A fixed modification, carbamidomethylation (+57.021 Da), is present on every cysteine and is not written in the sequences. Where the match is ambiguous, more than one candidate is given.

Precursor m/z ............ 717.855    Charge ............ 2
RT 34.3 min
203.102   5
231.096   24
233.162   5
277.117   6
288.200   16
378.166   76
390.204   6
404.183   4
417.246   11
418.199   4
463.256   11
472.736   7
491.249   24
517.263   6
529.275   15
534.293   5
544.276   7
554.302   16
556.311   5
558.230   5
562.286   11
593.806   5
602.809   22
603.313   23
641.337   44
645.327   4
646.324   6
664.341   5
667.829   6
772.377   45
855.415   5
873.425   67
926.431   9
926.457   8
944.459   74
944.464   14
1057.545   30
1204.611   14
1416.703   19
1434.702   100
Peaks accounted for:
  1434.702 p
  378.166 b3
  873.425 y7
  772.377 y6
  641.337 y5
  1057.545 y9
  231.096 b2
  491.249 b4
  603.313 y10++ M+1
  602.809 y10++
  554.302 y4
  288.200 y2
  529.275 y9++
  944.464 y8
  1204.611 y10
  562.286 b5
  463.256 a4
  417.246 y3
  926.457 y8-H2O
  472.736 y8++
  544.276 b5-H2O
  277.117 internal EF
  390.204 internal EFL
  203.102 a2
  534.293 a5
  593.806 y10-H2O++
  855.415 y7-H2O
  645.327 b6-H2O
First choice: TEFLATMSHEIR
Chance of being right: 99%
Explained intensity: 81% | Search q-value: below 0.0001 | Source protein: histidine kinase (CCNA_02715, A0A0H3CBC1) | Taxon: Caulobacter vibrioides | Neutral mass: 1433.695 Da

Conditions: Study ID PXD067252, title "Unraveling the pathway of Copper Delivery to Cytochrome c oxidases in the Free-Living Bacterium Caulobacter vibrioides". The specimen is from Caulobacter vibrioides NA1000. The sample: strain: NA1000; material: whole cells. Peptides were produced with trypsin as the protease. The experiment used timsTOF Pro as its mass spectrometer.